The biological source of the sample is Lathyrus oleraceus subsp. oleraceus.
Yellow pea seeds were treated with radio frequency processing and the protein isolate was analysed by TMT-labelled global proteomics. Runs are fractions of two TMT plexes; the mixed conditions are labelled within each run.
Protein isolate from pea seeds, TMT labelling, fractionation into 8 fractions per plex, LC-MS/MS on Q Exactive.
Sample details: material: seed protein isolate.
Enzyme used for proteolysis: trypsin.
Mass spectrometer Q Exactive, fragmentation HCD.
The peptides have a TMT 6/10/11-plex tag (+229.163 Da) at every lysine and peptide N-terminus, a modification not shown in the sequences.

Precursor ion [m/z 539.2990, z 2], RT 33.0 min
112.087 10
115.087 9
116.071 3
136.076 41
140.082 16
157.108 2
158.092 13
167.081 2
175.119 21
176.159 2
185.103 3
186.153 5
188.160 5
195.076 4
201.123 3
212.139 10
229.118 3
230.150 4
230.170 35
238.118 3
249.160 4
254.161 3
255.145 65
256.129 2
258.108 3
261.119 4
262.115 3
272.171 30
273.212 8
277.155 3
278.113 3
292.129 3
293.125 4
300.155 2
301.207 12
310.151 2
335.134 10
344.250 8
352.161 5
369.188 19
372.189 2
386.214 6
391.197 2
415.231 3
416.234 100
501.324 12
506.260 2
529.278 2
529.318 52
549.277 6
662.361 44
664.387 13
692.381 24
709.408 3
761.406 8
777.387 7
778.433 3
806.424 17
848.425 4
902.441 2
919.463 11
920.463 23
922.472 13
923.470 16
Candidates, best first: {"ADLYNPR": 0.99}
PTMs: only the fixed ones
Molecular formula: C45[13C]4H77N12[15N]O14
Mass error: +1.6 ppm
Bonds covered: 6 of 6
Neutral mass: 1076.583 Da
Residues whose order the peaks leave open: none
Annotated peaks: y1+ +R (175.119), y2+ +P (272.171), y3+ +N (386.214), y4+ +Y (549.277), y5+ +L (662.361), y6+ +D (777.387), b1+ +A (301.207), b2+ +D (416.234), b3+ +L (529.318), b4+ +Y (692.381), b5+ +N (806.424), y1-H2O+ (157.108), y1-NH3+ (158.092), y2-H2O+ (254.161), y2-NH3+ (255.145), y3-NH3+ (369.188), a1+ (273.212), a3+ (501.324), a4+ (664.387), a5+ (778.433), internal DL-CO (201.123), internal DL (229.118), internal LY-CO (249.160), internal LY (277.155), internal YN (278.113), internal LYN (391.197), imm. R-NH3 (112.087), imm. Y (136.076), whole tag (230.170)